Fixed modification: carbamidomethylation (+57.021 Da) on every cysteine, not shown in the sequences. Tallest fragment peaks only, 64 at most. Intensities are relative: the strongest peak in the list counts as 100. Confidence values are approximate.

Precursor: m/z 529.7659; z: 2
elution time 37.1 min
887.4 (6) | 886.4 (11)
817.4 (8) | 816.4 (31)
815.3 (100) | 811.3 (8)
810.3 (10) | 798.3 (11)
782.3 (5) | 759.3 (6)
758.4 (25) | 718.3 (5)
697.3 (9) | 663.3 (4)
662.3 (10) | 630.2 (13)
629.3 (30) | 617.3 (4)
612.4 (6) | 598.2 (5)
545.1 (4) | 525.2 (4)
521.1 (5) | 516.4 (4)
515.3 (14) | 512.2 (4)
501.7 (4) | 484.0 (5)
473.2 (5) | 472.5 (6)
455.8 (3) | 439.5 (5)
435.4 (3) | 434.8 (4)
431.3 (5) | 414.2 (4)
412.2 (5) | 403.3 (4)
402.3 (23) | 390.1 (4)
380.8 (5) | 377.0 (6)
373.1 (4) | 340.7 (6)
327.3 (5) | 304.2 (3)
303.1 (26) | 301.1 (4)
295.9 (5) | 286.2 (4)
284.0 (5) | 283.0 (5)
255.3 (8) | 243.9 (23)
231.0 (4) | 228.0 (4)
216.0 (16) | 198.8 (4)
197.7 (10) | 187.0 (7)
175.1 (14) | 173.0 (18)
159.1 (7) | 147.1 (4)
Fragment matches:
- 175.1: y1
- 303.1: y2
- 402.3: y3
- 515.3: y4
- 629.3: y5
- 758.4: y6
- 815.3: y7
- 886.4: y8
- 173.0: b2
- 243.9: b3
- 301.1: b4
- 286.2: y2-NH3
- 612.4: y5-NH3
- 283.0: b4-H2O
- 216.0: a3
- 403.3: y3 13C
- 516.4: y4 13C
- 630.2: y5 13C
- 759.3: y6 13C
- 816.4: y7 13C
- 887.4: y8 13C
Sequences that fit:
#1 GN(deam)AGENLVQR	0.95
Modifications: deamidation on N2 | Formula: C42H71N15O17 | Monoisotopic mass: 1057.5152 Da | Matched intensity: 62% | Bonds covered: 8 of 9 | Source protein: Small ribosomal subunit protein uS4 (rpsD, D6GQZ3) | Species: Filifactor alocis | Measured neutral mass: 1057.517 Da | Order not shown by the fragments: G1-N2

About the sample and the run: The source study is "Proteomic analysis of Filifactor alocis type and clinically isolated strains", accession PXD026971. Species sampled: Filifactor alocis. Experimental condition: material: cells; medium: fastidious anaerobe agar; time: 3 days; extract: tryptic digest (PreOmics iST). The digesting enzyme was trypsin. Instrument = Orbitrap Fusion; fragmentation = HCD. Fragment masses are of low resolution, good to about 0.5 m/z.